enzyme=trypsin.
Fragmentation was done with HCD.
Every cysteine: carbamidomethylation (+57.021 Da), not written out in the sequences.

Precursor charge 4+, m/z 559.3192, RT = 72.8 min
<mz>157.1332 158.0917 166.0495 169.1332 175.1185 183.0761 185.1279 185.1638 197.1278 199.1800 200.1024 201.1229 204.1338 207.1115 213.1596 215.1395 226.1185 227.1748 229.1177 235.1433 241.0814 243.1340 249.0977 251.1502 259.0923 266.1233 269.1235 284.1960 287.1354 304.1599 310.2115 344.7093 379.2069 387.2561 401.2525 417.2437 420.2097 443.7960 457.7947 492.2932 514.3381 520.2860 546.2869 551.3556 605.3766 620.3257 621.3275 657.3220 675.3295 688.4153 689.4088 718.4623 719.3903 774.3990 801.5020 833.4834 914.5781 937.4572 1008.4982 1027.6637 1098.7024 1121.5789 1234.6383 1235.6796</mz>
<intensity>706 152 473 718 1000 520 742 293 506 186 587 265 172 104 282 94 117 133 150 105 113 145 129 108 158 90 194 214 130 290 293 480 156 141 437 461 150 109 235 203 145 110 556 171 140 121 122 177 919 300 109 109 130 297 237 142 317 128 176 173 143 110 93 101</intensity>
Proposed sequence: AQPVLLQHLLLAYVEEIER
Estimated confidence: very strong
Modified residues: none
Calculated monoisotopic mass: 2233.2471 Da
Mass error: +0.3 ppm
Cleavages seen: 10 of 18
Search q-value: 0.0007
Precursor neutral mass: 2233.248 Da
Order not fixed by the main ion series: A1-Q2, P3-L10
Assigned peaks: 175.1185 y1, 304.1599 y2, 417.2437 y3, 546.2869 y4, 675.3295 y5, 774.3990 y6, 937.4572 y7, 1008.4982 y8, 1121.5789 y9, 200.1024 b2, 158.0917 y1-NH3, 287.1354 y2-NH3, 657.3220 y5-H2O, 183.0761 b2-NH3, 310.2115 internal PVL, 379.2069 internal LQH, 492.2932 internal LLQH, 551.3556 internal PVLLQ, 688.4153 internal PVLLQH